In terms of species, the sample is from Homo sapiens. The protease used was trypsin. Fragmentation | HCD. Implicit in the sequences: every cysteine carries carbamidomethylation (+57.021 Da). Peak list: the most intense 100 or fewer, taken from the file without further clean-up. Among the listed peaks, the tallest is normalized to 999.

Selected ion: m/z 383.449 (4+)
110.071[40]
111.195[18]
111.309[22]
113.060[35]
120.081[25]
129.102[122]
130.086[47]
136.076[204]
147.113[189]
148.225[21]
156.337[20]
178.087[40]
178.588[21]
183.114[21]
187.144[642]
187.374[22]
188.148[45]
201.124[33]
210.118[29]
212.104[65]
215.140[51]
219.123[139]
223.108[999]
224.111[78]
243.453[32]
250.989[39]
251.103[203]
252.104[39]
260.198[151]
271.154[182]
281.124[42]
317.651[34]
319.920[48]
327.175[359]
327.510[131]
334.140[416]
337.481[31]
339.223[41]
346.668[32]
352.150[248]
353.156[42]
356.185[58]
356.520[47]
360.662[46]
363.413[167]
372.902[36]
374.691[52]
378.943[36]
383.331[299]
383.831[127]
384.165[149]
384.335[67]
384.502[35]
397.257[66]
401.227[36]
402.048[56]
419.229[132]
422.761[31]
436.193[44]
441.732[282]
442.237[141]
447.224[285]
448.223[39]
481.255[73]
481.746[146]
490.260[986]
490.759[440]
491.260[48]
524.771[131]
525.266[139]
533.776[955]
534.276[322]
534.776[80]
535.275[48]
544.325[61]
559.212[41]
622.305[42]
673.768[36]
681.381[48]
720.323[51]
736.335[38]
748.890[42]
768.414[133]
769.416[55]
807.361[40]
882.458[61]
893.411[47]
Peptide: SYTISPNSHFHIK, probability 99%
PTMs: none | Bonds covered: 11 of 12 | Protein: Protocadherin beta-11 (PCDHB11, Q9Y5F2) | Residues whose order the peaks leave open: S1-Y2
Fragment assignments:
imm. H: 110.071
imm. F: 120.081
y1-18: 129.102
y1-17: 130.086
imm. Y: 136.076
y1: 147.113
int(IS-18): 183.114
int(TI-28): 187.144
int(TI-28) iso1: 188.148
int(IS): 201.124
int(PN): 212.104
int(TI): 215.140
a2: 223.108
a2 iso1: 224.111
b2: 251.103
b2 iso1: 252.104
y2: 260.198
y8^3: 327.175
y8^3 iso1: 327.510
b3-18: 334.140
b3: 352.150
b3 iso1: 353.156
y9^3: 356.185
y9^3 iso1: 356.520
precursor-18^4: 378.943
y3: 397.257
int(PNSH): 436.193
y7^2: 441.732
y7^2 iso1: 442.237
b4-18: 447.224
b4-18 iso1: 448.223
y8-18^2: 481.255
y8-17^2: 481.746
y8^2: 490.260
y8^2 iso1: 490.759
y8^2 iso2: 491.260
y9-18^2: 524.771
y9-17^2: 525.266
y9^2: 533.776
y9^2 iso1: 534.276
y9^2 iso2: 534.776
int(HFHI): 535.275
y4: 544.325
y5: 681.381
int(PNSHFH): 720.323
y6: 768.414
y6 iso1: 769.416
y7: 882.458